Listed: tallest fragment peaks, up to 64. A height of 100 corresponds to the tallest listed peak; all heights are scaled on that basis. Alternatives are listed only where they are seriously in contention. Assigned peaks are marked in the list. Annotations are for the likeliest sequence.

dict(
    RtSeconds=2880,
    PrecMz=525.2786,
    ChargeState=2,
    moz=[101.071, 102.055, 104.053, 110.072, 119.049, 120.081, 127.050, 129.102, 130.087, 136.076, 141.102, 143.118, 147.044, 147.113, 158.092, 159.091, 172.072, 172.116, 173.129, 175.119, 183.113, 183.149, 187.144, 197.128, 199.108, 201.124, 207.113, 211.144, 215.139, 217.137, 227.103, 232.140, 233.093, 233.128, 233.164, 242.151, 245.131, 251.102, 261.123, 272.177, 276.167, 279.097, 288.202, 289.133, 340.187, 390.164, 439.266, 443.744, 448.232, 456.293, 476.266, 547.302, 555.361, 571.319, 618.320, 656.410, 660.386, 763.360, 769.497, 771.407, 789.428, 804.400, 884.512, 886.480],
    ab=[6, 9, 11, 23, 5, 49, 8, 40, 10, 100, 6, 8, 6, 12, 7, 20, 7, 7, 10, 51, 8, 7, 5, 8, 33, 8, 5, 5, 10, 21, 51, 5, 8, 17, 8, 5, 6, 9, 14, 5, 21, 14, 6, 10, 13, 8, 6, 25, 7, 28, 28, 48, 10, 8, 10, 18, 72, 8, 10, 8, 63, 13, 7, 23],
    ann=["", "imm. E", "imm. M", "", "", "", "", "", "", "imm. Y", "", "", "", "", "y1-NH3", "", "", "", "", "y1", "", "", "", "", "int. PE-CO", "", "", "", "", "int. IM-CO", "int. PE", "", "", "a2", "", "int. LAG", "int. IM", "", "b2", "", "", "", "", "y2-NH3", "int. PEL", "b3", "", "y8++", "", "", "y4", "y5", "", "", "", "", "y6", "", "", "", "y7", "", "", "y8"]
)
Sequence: YPELAGIMR
Chance of being right: 99%
Molecular formula: C47H76N12O13S
Matched intensity: 56%
Bond coverage: 6 of 8
From protein: GH14561p (Vps24, Q9VN02)
Residues: 120-128
Precursor neutral mass: 1048.543 Da
Order taken from the database: G6-M8

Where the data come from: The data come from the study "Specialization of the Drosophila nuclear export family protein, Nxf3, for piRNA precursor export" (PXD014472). Source organism: Drosophila melanogaster. Conditions of this sample: strain: w1118; material: ovary; genotype: wild type (control); time: 3-5 days old; treatment: Nxf3 immunoprecipitation; extract: anti-Nxf3 immunoprecipitate, on-bead trypsin digest. The protease used was trypsin. Instrument = Q Exactive HF; fragmentation = HCD.